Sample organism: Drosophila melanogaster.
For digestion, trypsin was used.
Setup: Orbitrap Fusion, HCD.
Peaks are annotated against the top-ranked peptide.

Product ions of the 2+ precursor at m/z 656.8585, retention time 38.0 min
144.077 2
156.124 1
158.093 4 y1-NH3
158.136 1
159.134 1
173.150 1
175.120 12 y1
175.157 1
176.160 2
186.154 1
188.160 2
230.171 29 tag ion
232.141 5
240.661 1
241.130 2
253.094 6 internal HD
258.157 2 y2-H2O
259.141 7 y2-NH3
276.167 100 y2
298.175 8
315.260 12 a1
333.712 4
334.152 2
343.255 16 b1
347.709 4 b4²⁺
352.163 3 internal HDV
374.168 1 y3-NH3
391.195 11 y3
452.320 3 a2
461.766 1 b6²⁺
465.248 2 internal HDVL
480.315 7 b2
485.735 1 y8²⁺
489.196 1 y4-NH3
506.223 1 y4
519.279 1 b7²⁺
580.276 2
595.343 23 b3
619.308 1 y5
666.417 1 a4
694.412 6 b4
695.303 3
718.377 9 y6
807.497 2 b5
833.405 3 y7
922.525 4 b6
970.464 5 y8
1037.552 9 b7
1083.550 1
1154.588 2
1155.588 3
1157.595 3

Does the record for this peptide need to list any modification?
Yes, this peptide carries a TMT 6/10/11-plex tag on the N-terminus.

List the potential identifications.
1. (+229.16)-LHDVLDDTR, very high

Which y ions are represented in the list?
y1, y2, y3, y4, y5, y6, y7 and y8.

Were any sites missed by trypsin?
None.